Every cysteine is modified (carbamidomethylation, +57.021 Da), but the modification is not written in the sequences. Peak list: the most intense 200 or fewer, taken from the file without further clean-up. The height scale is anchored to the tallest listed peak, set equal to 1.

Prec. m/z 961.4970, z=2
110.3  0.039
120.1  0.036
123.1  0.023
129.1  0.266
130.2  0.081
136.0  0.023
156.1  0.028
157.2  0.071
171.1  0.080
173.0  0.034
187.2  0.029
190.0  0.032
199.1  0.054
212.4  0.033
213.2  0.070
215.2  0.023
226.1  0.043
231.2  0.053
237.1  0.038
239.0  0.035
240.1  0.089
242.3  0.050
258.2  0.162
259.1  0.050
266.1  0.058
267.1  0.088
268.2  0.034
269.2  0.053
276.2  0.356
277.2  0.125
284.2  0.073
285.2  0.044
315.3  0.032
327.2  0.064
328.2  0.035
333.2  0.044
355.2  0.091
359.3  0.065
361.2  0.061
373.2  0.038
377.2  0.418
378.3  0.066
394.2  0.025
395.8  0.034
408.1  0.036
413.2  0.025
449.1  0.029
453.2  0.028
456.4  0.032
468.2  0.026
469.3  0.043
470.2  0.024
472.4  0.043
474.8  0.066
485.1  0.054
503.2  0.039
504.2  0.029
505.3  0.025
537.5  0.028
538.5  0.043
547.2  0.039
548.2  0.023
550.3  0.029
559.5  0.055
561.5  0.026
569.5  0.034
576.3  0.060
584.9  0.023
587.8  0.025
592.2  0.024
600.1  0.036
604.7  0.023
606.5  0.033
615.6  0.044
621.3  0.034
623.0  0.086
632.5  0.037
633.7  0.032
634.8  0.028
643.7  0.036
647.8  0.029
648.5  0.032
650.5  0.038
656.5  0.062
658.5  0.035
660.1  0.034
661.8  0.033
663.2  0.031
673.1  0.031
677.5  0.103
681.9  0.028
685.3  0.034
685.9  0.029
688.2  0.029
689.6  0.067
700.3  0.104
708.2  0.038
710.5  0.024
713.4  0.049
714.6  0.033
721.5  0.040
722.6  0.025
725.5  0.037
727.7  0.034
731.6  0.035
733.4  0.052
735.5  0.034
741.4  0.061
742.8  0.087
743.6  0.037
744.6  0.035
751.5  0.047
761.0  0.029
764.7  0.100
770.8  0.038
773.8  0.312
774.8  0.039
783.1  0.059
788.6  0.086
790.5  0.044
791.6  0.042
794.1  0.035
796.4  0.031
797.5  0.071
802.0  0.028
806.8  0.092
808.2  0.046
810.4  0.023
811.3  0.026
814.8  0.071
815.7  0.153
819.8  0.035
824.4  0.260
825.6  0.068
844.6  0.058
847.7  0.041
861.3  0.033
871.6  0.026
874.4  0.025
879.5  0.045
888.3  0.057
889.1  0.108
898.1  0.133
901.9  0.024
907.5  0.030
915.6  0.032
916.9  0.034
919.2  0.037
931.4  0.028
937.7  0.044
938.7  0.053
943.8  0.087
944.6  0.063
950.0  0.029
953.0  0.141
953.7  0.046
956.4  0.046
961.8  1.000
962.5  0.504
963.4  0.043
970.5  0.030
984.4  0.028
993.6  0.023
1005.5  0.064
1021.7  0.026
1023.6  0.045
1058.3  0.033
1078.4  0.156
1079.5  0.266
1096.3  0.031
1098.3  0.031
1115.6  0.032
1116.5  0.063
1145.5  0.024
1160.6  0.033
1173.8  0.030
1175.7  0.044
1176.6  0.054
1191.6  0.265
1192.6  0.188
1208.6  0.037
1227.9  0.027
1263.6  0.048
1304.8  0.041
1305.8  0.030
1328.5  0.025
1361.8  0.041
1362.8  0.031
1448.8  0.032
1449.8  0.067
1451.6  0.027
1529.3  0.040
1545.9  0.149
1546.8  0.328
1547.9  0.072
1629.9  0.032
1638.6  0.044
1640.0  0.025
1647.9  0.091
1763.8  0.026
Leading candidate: FKTPSGIIGNVMTYEHK
Certainty: almost certain
Calculated monoisotopic mass: 1920.9768 Da | Backbone bonds with an ion: 14 of 16 | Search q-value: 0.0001 | Observed mass: 1920.979 Da
Assignments:
- y2, 284.2
- y3, 413.2
- y4, 576.3
- y5, 677.5
- y6, 808.2
- y7, 907.5
- y8, 1021.7
- y9, 1078.4
- y10, 1191.6
- y11, 1304.8
- y12, 1361.8
- y13, 1448.8
- y14, 1545.9
- y14²⁺, 773.8
- y15²⁺, 824.4
- b2, 276.2
- b3, 377.2
- b5, 561.5
- b7, 731.6
- b8, 844.6
- y1-H2O, 129.1
- y2-H2O, 266.1
- y2-NH3, 267.1
- y15-NH3, 1629.9
- b2-H2O, 258.2
- b3-H2O, 359.3
- b4-H2O, 456.4
- b7-H2O, 713.4
- immonium H, 110.3
- immonium Y, 136.0
- b3 M+1, 378.3
- y10 M+1, 1192.6
- y11 M+1, 1305.8
- y12 M+1, 1362.8

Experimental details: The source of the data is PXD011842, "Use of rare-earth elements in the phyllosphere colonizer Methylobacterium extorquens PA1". In terms of species, the sample is from Methylorubrum extorquens PA1. Conditions of this sample: strain: PA1; material: bacterial cells; setting: in planta (Arabidopsis thaliana phyllosphere). Cleavage enzyme: trypsin. Instrument and fragmentation method: Orbitrap Fusion, HCD. Expect fragment mass errors of up to 0.5 m/z.